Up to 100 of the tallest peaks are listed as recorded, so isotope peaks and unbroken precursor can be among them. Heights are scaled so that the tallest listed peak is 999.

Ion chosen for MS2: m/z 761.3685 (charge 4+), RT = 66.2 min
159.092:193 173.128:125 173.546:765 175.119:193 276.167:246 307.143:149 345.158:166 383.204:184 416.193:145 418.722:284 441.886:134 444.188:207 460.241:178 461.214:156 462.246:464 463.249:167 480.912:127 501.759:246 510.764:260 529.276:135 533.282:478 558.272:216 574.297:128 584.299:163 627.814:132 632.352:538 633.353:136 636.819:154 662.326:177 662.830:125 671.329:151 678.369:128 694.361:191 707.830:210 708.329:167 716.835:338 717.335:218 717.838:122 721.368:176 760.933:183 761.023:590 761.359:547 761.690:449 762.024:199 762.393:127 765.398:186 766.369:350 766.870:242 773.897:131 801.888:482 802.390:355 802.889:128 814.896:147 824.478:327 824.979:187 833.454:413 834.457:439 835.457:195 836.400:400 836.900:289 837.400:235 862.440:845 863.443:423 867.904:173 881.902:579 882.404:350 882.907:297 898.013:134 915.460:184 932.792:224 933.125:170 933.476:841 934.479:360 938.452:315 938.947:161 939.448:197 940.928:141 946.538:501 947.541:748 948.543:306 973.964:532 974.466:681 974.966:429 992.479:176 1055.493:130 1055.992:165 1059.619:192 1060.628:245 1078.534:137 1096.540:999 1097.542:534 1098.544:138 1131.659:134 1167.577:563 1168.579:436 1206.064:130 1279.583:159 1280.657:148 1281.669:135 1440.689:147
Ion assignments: 175.119: y(1) +R, 276.167: y(2) +T, 462.246: y(3) +W, 533.282: y(4) +A, 632.352: y(5) +V, 862.440: y(7) +TE, 933.476: y(8) +A, 1096.540: y(9) +Y, 1167.577: y(10) +A, 1280.657: y(11) +L, 1440.689: y(12) +C[+57.0215], 694.361: b(6), 765.398: b(7) +A, 383.204: b(7)++, 418.722: b(8)++ +A, 636.819: b(12)++, 716.835: b(13)++ +C[+57.0215], 766.369: b(14)++ +V, 801.888: b(15)++ +A, 881.902: b(16)++ +C[+57.0215], 938.452: b(17)++ +L, 973.964: b(18)++ +A, 1055.493: b(19)++ +Y, 1206.064: b(22)++ +ATE, 915.460: y(8)-H2O, 1078.534: y(9)-H2O, 460.241: b(9)-H2O++, 510.764: b(10)-H2O++, 627.814: b(12)-H2O++, 707.830: b(13)-H2O++, 345.158: int. AC[+57.0215]L, 416.193: int. AC[+57.0215]LA, 159.092: imm W, 463.249: y(3) 13C, 633.353: y(5) 13C, 708.329: b(13)-H2O++ 13C, 717.335: b(13)++ 13C, 717.838: b(13)++ 13C2, 766.870: b(14)++ 13C, 802.390: b(15)++ 13C, 802.889: b(15)++ 13C2, 863.443: y(7) 13C, 882.404: b(16)++ 13C, 882.907: b(16)++ 13C2, 934.479: y(8) 13C, 938.947: b(17)++ 13C, 939.448: b(17)++ 13C2, 974.466: b(18)++ 13C, 974.966: b(18)++ 13C2, 1055.992: b(19)++ 13C, 1097.542: y(9) 13C, 1098.544: y(9) 13C2, 1168.579: y(10) 13C, 1281.669: y(11) 13C
Interpretation: TRDHAIAATTFSC[+57.0215]VAC[+57.0215]LAYATEVAWTR
Estimated confidence: 99%
Calculated mass: 3041.4488 Da
Precursor mass error: -1.3 ppm
Matched intensity: 59%
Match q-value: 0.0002
From protein: Myeloid-associated differentiation marker (Myadm, O35682)
Protein positions: 127-153
Species: Mus musculus
Measured neutral mass: 3041.445 Da

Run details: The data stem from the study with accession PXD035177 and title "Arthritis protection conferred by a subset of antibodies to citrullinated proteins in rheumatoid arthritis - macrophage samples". Organism of origin: Mus musculus. Experimental condition: material: macrophage protein extract; treatment: LPS stimulation overnight; dose: 500 ng/ml LPS; extract: immunoprecipitation with biotinylated monoclonal antibody. Cleavage enzyme: trypsin. Data were collected with HCD fragmentation on Orbitrap Fusion Lumos.